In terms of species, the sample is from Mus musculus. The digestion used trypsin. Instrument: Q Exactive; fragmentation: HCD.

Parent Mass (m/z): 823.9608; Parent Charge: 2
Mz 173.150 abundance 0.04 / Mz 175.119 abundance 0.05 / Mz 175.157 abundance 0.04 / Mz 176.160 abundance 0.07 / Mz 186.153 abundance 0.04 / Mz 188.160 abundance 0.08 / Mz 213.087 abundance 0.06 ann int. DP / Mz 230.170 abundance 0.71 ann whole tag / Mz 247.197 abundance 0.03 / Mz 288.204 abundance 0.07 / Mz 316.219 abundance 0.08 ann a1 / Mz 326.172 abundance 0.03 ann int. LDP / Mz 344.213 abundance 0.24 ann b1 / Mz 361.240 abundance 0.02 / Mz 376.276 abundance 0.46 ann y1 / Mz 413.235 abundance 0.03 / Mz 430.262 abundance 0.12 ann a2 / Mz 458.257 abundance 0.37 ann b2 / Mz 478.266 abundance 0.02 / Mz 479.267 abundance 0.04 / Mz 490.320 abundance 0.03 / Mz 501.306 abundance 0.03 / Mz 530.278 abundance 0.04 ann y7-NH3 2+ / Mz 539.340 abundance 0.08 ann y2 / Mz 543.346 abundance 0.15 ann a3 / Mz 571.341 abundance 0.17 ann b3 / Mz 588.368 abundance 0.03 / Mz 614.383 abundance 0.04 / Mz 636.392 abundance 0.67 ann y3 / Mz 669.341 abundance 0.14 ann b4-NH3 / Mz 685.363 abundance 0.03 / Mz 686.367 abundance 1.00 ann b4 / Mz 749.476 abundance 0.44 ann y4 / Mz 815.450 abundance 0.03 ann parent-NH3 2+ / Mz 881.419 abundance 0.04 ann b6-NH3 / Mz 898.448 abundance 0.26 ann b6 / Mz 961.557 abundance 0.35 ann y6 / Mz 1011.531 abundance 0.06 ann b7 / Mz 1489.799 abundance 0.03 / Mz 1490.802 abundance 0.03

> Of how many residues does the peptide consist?
10 residues in total.

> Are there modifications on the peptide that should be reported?
Yes, it is modified: a TMT 6/10/11-plex tag on the N-terminus and a TMT 6/10/11-plex tag on K10.

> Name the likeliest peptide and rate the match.
  [+229.1629]-NNLDPDLPYK[+229.1629] (prob. 0.99)

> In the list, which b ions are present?
b1, b2, b3, b4, b6 and b7.

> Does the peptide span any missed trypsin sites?
No site was missed.